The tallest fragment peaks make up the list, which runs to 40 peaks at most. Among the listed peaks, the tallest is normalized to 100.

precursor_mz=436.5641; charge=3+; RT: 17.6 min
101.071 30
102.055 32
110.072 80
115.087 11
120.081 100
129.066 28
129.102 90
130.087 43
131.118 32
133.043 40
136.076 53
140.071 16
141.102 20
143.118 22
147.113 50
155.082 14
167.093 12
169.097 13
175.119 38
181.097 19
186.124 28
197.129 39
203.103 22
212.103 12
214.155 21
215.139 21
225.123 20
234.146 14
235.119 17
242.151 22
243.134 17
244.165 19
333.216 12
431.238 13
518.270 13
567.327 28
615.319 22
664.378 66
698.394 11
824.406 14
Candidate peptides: {"IQIEC(+57.02)PPHVSK": "99%"}
PTMs: carbamidomethylation on C5
Elemental formula: C57H94N16O17S
Calculated monoisotopic mass: 1306.6704 Da
Precursor mass error: +0.1 ppm
Intensity explained: 50%
Bond coverage: 7 of 10
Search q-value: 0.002
Measured neutral mass: 1306.670 Da
Assignments:
Imm-Q	101.071
Imm-E	102.055
Imm-H	110.072
y1-H2O	129.102
y1-NH3	130.087
Imm-C(cam)	133.043
y1	147.113
a2	214.155
b2-NH3	225.123
y2	234.146
b2	242.151
y3	333.216
PPHV internal	431.238
PPHVS internal	518.270
y5	567.327
y6	664.378
y7	824.406

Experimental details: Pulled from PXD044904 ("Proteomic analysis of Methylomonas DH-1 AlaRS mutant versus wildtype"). The sample was sourced from Methylomonas sp. Experimental condition: strain: DH-1; material: cells; medium: nitrate mineral salts medium with 20% methane. The protein sample was treated with trypsin for digestion. Tandem mass spectra were obtained on Q Exactive Plus by means of HCD fragmentation.